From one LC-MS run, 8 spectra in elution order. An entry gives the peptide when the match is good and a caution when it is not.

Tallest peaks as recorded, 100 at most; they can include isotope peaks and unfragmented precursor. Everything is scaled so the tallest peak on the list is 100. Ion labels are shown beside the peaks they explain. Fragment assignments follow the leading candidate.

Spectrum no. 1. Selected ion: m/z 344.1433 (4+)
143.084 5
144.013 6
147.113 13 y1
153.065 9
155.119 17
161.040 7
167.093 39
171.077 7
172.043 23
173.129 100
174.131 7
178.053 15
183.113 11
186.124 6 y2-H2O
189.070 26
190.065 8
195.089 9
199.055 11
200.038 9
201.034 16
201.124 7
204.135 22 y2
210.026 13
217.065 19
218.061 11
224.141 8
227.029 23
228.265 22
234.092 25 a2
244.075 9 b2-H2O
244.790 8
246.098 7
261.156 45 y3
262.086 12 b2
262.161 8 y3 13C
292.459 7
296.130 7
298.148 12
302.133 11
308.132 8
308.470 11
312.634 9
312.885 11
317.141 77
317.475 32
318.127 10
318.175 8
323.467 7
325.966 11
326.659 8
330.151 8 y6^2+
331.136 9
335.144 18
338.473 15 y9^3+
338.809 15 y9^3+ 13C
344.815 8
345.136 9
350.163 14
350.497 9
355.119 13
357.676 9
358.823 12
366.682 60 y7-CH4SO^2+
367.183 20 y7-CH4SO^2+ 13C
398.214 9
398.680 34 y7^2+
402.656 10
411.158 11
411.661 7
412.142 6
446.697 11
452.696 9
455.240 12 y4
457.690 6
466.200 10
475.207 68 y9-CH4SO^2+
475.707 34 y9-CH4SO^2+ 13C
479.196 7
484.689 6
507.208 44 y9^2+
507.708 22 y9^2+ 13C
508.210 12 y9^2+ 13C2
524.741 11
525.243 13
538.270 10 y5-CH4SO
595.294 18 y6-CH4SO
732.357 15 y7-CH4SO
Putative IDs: {"C[+57.0215]TVGC[+57.0215]HGM[+15.9949]H[+57.0215]GGK": 0.65, "C[+57.0215]TVGC[+57.0215]H[+57.0215]GM[+15.9949]HGGK": 0.05}
Positional isomers that this scan does not fully resolve.
Measured neutral mass: 1372.544 Da

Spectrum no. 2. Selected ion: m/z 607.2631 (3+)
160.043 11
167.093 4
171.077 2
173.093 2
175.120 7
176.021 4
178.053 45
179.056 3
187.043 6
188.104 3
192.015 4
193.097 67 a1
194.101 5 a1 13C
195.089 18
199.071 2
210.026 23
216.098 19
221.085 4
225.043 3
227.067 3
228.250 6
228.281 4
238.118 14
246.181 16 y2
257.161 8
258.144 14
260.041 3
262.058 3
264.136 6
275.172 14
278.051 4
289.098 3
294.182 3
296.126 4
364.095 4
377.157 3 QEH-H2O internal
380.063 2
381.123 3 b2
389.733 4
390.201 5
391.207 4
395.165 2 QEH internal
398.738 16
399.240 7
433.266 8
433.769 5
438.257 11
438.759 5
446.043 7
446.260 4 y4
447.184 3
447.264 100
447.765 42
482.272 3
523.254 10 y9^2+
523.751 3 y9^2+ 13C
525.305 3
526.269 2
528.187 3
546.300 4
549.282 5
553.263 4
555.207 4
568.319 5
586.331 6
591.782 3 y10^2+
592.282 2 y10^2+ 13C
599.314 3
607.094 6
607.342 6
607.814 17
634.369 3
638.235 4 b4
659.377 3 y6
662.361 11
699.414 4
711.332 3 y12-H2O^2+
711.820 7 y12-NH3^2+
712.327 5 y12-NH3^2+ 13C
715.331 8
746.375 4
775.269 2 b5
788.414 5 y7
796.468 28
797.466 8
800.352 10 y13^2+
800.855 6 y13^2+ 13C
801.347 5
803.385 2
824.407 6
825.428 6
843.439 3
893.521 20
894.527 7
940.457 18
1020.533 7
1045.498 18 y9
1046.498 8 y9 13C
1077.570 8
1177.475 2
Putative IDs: {"[+57.0215]-YC[+57.0215]QEHPC[+57.0215]ENVAEVK": 0.70}
Measured neutral mass: 1818.767 Da

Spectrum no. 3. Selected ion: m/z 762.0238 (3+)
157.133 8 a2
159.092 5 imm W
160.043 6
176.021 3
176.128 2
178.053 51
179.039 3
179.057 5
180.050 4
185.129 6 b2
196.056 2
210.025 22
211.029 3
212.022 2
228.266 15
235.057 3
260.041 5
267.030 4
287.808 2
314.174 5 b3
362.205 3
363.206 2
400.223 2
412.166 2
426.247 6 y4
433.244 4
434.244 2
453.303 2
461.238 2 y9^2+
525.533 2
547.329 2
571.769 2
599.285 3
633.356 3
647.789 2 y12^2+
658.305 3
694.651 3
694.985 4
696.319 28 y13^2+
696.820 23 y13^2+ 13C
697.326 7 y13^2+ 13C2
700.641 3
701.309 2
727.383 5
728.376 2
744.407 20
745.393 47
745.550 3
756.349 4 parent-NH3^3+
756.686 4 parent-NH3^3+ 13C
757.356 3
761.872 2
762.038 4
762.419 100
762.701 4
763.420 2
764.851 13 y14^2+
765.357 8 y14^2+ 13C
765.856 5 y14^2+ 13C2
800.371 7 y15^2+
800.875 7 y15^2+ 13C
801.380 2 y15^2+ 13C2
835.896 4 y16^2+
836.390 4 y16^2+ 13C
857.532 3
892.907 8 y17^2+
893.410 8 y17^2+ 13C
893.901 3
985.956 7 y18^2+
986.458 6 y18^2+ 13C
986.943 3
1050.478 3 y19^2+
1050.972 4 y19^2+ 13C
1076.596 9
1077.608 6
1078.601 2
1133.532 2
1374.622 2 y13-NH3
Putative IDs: {"ALEWNAAHPEEDD[-18.0106]GGQRPPGR": 0.75}
Measured neutral mass: 2283.050 Da

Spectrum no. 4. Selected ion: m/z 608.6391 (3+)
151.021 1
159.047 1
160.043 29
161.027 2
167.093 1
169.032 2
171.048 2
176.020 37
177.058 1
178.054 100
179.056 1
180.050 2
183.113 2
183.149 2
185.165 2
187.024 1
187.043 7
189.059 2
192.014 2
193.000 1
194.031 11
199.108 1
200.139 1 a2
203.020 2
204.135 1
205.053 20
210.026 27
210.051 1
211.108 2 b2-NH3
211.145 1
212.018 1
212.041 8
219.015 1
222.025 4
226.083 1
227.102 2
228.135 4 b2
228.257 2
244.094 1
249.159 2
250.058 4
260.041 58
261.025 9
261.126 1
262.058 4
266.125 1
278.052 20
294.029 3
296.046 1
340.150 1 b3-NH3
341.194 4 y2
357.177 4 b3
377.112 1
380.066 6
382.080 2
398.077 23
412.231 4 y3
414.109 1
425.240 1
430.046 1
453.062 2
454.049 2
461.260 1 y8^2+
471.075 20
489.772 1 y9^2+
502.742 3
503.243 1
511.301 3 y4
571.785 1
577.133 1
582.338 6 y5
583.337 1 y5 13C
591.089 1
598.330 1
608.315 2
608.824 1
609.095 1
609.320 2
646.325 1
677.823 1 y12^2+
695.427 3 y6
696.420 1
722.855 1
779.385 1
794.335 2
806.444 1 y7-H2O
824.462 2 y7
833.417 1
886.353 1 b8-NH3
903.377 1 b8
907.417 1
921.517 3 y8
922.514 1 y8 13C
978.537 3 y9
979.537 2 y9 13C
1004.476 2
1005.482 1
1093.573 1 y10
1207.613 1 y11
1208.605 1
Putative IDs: {"LNEIM[+15.9949]NDGPELAVAH[+57.0215]K": 0.30, "LNEIM[+15.9949]NDGPELAVAHK[+57.0215]": 0.10}
Positional isomers that this scan does not fully resolve.
Measured neutral mass: 1822.895 Da

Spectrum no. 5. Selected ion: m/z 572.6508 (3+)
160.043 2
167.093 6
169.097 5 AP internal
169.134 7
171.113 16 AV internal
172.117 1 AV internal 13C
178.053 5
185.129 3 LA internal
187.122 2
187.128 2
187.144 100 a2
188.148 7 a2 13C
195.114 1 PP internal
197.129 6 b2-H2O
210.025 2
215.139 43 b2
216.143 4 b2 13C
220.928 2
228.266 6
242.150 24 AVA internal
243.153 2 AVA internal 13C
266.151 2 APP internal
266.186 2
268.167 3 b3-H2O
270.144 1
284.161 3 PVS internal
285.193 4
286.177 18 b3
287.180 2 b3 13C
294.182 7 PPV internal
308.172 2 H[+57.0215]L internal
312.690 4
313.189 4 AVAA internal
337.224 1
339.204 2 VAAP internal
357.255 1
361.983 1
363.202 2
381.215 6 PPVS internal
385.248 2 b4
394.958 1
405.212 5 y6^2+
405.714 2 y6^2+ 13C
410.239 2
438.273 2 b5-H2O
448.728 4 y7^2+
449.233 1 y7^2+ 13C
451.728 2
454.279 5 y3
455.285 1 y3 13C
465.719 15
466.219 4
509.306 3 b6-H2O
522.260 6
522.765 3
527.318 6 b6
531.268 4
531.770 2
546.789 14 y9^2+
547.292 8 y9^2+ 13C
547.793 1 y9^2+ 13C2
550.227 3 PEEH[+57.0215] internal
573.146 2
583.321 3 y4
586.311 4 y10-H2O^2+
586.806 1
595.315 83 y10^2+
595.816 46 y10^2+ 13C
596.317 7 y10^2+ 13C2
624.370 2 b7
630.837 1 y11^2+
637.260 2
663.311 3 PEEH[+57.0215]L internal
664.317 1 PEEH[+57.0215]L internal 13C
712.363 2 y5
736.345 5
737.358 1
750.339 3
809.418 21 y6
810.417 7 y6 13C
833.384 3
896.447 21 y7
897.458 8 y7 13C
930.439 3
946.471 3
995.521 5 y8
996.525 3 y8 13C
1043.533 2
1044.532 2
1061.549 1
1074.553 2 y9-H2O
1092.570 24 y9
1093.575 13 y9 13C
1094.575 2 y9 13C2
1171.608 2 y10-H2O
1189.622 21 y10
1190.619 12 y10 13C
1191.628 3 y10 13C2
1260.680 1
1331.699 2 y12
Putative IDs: {"TLAVAAPPVSPEEH[+57.0215]LK": 0.90}
Matched intensity: 84%; Measured neutral mass: 1714.931 Da; Order taken from the database: T1-L2, H14-K16

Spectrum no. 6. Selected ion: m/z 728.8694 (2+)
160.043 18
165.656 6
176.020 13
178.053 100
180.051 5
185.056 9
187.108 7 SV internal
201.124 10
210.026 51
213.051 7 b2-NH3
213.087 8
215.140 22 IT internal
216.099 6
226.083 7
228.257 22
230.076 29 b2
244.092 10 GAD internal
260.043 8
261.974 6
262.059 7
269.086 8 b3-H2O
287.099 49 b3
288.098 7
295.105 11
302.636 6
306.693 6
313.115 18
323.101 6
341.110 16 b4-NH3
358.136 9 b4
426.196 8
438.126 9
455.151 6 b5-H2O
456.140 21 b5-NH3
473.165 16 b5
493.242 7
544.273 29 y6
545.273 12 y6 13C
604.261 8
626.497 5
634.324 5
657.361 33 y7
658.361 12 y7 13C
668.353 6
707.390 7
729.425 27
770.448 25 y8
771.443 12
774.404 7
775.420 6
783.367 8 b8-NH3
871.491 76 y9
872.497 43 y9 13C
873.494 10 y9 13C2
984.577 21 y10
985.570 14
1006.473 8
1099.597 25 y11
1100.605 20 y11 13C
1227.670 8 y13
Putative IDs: {"DNGADITLID[-18.0106]GGSVK": 0.45, "DNGADITLIDGGS[-18.0106]VK": 0.40}
Positional isomers that this scan does not fully resolve.
Measured neutral mass: 1455.724 Da

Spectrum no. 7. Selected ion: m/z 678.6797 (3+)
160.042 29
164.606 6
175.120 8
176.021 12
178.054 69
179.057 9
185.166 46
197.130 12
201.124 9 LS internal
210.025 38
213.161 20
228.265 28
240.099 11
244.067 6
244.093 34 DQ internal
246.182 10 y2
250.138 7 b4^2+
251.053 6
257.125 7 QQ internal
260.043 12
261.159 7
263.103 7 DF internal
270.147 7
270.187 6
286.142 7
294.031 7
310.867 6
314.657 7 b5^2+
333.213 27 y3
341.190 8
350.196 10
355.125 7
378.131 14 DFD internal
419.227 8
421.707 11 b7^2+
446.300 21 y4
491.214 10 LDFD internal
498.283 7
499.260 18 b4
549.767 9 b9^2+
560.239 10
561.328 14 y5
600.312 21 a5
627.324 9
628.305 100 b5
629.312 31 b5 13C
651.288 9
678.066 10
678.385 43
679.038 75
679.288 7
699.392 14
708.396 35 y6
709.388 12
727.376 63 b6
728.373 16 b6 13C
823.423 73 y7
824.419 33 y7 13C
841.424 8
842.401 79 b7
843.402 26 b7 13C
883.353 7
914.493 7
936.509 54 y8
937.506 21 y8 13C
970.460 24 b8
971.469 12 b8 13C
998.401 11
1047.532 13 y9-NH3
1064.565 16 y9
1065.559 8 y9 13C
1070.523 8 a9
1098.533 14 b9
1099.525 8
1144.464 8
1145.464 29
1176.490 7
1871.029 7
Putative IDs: {"LRNN[+0.9840]EVDQQLDFDLSVK": 0.50, "LRN[+0.9840]NEVDQQLDFDLSVK": 0.45}
Positional isomers that this scan does not fully resolve.
Measured neutral mass: 2033.017 Da

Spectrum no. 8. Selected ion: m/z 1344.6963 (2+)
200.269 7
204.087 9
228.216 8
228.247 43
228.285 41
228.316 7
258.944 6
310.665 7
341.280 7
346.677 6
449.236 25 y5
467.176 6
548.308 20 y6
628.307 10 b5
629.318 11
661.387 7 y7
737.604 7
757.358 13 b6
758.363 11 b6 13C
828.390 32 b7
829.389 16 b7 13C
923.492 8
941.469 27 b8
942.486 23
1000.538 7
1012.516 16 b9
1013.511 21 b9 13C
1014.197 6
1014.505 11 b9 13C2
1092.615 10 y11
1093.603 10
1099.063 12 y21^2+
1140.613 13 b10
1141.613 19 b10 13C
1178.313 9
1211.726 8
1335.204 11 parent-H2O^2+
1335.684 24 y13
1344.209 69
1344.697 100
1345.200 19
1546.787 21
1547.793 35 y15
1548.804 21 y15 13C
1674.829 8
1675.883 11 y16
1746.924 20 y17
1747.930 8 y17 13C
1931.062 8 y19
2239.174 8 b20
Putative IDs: {"FTLEHEAIAKPN[+0.9840]QDGLNFIVGGSTK with an M+1 precursor": 0.50, "FTLEHEAIAKPNQDGLN[+0.9840]FIVGGSTK with an M+1 precursor": 0.30, "FTLEHEAIAKPNQDGLNFIVGGSTK with an M+2 precursor": 0.05}
The 1 Da shift has two readings: isotope or deamidation.
Measured neutral mass: 2687.378 Da (M+1 peak)

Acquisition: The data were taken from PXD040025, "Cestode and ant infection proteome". The origin of the sample is Temnothorax nylanderi. The digest was prepared with trypsin. The fragmentation method was HCD, and the measurements were made on Q Exactive HF.